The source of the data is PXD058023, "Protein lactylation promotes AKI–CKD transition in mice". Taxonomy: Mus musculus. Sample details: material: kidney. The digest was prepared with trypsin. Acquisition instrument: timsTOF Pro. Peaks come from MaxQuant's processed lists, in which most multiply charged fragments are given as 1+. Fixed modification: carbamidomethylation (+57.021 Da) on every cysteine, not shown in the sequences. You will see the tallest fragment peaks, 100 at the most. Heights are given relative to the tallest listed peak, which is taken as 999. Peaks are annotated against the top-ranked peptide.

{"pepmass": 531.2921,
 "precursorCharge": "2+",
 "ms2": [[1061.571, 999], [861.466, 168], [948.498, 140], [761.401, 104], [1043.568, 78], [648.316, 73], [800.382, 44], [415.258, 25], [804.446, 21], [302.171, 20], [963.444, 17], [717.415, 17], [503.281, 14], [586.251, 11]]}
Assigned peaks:
y4 503.281
y5 717.415
y6 804.446
y7 861.466
y8 948.498
Peptide candidates: {"LSGSK(hib)NLEK": "high"}
Chemical formula: C45H80N12O17; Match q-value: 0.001; Source protein: Carboxypeptidase Q (Cpq, Q9WVJ3); Taxon: Mus musculus; Measured neutral mass: 1060.570 Da; Stretches of unproven order: N6-K9